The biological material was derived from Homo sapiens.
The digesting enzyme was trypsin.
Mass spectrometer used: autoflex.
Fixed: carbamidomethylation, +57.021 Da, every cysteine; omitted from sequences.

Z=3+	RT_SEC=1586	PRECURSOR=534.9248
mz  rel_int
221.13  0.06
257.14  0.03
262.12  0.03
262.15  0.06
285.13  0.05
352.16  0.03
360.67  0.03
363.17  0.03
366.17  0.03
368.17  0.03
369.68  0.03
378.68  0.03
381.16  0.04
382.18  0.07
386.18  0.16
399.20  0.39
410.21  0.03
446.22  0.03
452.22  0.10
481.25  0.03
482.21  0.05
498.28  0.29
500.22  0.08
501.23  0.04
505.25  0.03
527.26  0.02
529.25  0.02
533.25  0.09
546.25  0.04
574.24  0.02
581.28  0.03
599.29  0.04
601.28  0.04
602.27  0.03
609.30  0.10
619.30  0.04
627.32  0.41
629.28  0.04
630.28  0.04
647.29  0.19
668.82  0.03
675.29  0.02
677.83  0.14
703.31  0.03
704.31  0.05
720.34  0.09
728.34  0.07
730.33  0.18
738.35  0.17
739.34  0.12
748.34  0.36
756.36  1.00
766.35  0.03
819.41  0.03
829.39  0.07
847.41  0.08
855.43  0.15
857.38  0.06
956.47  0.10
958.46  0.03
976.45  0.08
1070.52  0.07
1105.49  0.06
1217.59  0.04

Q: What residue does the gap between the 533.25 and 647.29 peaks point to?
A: Taking the difference yields 114.04, in agreement with asparagine (N), residue mass 114.04.

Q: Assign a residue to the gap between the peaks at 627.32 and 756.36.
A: Here the gap is 129.04, a match for glutamate (E) with its residue mass of 129.04.

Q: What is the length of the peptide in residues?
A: A total of 13 residues.

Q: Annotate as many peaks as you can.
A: 262.15 = y2 +SR; 498.28 = y4 +VH; 627.32 = y5 +E; 756.36 = y6 +E; 378.68 = y6^2; 855.43 = y7 +V; 956.47 = y8 +T; 1070.52 = y9 +N; 1217.59 = y10 +F; 609.30 = y10^2; 677.83 = y11^2 +H; 452.22 = y11^3; 386.18 = b3 +TFH; 533.25 = b4 +F; 647.29 = b5 +N; 748.34 = b6 +T; 847.41 = b7 +V; 976.45 = b8 +E; 1105.49 = b9 +E; 382.18 = y3-NH3; 481.25 = y4-NH3; 738.35 = y6-H2O; 369.68 = y6-H2O^2; 668.82 = y11-H2O^2; 368.17 = b3-H2O; 629.28 = b5-H2O; 730.33 = b6-H2O; 829.39 = b7-H2O; 221.13 = a2; 505.25 = a4; 619.30 = a5; 720.34 = a6; 819.41 = a7; 529.25 = prec-NH3^3; 257.14 = internal FH-CO; 262.12 = internal FN; 285.13 = internal FH; 363.17 = internal FNT; 500.22 = internal HFNT; 546.25 = internal FHFN

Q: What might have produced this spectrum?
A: TFHFNTVEEVHSR
Certainty: very strong, 99%